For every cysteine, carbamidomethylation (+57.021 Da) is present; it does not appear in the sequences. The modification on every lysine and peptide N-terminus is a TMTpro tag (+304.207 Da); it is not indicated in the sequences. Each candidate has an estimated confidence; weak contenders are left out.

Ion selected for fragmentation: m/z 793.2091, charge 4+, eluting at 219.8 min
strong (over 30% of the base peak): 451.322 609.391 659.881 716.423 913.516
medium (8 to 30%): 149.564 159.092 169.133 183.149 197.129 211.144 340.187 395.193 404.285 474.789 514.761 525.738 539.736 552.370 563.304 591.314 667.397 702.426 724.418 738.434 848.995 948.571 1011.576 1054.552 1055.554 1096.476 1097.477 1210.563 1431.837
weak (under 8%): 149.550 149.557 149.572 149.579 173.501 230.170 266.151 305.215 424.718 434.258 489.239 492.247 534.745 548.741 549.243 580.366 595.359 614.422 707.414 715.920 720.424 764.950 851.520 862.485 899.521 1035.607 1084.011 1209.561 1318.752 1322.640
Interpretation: EEPPKELPPAEPVLSPLEGTK (confident, 99%)
Elemental formula: C126[13C]21H240N26[15N]6O43 | Theoretical neutral mass: 3168.8104 Da | Precursor error: -1.0 ppm | Explained intensity: 66% | Bonds covered: 16 of 20 | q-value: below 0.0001 | Taxon: Mus musculus | Observed mass: 3168.807 Da
Peak assignments: y1 = 451.322 | y2 = 552.370 | y3 = 609.391 | y4 = 738.434 | y5 = 851.520 | y6 = 948.571 | y6(2+) = 474.789 | y7 = 1035.607 | b1 = 434.258 | b2 = 563.304 | b5(2+) = 595.359 | b6 = 1318.752 | b6(2+) = 659.881 | b7 = 1431.837 | b7(2+) = 716.423 | b8(2+) = 764.950 | b10(2+) = 848.995 | b11(2+) = 913.516 | b13(2+) = 1011.576 | y4-H2O = 720.424 | b7-H2O(2+) = 707.414 | internal-PV-CO = 169.133 | internal-LP-CO = 183.149 | internal-PV = 197.129 | internal-LP = 211.144 | internal-PPA = 266.151 | internal-ELP = 340.187 | internal-PPAE = 395.193 | internal-PPAEP = 492.247 | internal-PPAEPV = 591.314 | cleaved tag = 305.215

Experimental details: The sample material stems from Mus musculus. Digestion was done with trypsin. Mass spectrometer Orbitrap Fusion, fragmentation HCD.